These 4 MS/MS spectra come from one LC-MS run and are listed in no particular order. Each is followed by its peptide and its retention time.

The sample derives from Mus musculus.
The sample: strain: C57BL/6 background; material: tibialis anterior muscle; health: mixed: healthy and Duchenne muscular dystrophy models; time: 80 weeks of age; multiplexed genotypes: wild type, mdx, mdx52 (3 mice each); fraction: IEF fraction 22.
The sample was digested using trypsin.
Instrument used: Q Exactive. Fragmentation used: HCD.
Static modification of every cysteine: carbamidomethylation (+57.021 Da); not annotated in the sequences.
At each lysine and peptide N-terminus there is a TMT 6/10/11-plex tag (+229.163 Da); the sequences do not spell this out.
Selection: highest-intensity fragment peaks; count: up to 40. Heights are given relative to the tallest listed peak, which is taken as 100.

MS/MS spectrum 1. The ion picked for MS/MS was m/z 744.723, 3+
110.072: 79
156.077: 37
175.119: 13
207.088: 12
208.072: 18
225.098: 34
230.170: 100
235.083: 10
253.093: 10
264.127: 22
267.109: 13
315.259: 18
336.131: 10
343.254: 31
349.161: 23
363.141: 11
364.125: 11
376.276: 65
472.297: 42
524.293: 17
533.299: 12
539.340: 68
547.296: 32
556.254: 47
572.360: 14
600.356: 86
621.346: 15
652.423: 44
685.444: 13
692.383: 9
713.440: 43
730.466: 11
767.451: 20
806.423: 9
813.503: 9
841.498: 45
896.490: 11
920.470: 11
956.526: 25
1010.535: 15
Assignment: IEQLQN[Deamidated]HENEDIYK, probability 98%
Assignments:
376.276: y1
539.340: y2
652.423: y3
767.451: y4
896.490: y5
1010.535: y6
343.254: b1
472.297: b2
600.356: b3
713.440: b4
841.498: b5
956.526: b6
547.296: b7^2
315.259: a1
572.360: a3
685.444: a4
813.503: a5
225.098: internal N[Deamidated]H-28
253.093: internal N[Deamidated]H
267.109: internal HE
110.072: imm. H
230.170: intact tag
Eluted at 38.5 min

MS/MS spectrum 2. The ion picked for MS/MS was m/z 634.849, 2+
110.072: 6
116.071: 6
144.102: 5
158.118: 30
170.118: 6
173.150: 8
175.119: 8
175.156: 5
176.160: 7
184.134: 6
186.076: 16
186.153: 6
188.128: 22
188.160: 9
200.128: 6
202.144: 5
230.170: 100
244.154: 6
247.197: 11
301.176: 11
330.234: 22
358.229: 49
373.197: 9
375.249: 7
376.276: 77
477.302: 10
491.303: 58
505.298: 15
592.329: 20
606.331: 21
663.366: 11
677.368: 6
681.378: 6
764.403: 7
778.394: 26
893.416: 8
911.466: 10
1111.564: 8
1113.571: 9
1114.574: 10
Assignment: QFSAN[Deamidated]DK, probability 99%
Assignments:
376.276: y1
491.303: y2
606.331: y3
677.368: y4
764.403: y5
911.466: y6
358.229: b1
505.298: b2
592.329: b3
663.366: b4
778.394: b5
893.416: b6
330.234: a1
477.302: a2
230.170: intact tag
Eluted at 27.5 min

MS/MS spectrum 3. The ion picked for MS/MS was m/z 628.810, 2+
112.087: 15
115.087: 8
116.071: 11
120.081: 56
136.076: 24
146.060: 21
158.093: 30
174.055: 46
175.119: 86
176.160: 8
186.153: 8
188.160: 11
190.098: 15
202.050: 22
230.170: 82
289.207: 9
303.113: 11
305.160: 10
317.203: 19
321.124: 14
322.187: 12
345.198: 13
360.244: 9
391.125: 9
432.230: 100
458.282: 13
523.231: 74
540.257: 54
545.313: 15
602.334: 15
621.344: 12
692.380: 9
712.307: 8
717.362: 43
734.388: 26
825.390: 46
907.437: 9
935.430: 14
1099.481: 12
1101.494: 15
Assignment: SDIGDW[Dioxidation]FR, probability 90%
Assignments:
175.119: y1
322.187: y2
540.257: y3
712.307: y5
825.390: y6
317.203: b1
432.230: b2
545.313: b3
602.334: b4
717.362: b5
935.430: b6
158.093: y1-17
305.160: y2-17
523.231: y3-17
289.207: a1
907.437: a6
391.125: internal GDW[Dioxidation]
112.087: imm. R-17
120.081: imm. F
230.170: intact tag
Eluted at 49.4 min

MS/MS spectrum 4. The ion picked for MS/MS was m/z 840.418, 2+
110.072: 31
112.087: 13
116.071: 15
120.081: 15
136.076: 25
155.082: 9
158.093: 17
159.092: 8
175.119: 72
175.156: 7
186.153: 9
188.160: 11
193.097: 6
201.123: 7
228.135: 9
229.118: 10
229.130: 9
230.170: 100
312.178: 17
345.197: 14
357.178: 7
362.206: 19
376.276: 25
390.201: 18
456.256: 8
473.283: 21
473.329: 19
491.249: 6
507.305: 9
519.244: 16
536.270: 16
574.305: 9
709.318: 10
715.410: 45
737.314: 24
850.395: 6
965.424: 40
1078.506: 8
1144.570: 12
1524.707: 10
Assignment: CEW[Dioxidation]IDLENLAR, probability 90%
Assignments:
175.119: y1
473.283: y4
715.410: y6
390.201: b1
519.244: b2
737.314: b3
850.395: b4
965.424: b5
1078.506: b6
158.093: y1-17
229.130: y2-17
456.256: y4-17
1144.570: y9-17
362.206: a1
491.249: a2
709.318: a3
201.123: internal ID-28
228.135: internal NL
229.118: internal ID
357.178: internal LEN
112.087: imm. R-17
159.092: imm. W
230.170: intact tag
Eluted at 52.5 min